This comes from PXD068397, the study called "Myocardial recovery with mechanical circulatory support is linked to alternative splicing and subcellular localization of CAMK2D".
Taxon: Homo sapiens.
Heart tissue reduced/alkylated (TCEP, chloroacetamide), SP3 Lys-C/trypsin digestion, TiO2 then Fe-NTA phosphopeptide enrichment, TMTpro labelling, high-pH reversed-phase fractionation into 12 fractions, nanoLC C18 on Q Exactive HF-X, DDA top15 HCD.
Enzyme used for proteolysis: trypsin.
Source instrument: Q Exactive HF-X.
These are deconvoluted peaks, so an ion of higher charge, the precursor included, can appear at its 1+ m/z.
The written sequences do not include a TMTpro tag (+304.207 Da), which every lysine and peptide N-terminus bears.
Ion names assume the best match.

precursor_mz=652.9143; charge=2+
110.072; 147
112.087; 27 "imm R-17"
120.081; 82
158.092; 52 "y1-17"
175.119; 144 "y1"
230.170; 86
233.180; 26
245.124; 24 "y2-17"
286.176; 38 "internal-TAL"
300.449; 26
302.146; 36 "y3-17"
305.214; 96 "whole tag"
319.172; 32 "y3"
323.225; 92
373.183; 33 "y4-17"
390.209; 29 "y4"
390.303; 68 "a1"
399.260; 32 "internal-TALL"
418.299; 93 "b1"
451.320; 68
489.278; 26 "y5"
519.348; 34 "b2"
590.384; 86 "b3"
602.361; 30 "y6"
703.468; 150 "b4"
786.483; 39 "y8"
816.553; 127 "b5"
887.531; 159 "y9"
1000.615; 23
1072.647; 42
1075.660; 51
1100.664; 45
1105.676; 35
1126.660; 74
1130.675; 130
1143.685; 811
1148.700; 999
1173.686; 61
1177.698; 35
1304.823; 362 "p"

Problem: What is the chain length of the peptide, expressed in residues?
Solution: 10 residues.

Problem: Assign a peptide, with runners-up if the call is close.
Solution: ITALLVAGSR [confident, 99%]

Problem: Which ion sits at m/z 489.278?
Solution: Ion: y5. m/z: 489.278. Corresponds to the last 5 residues (VAGSR), charge 1+.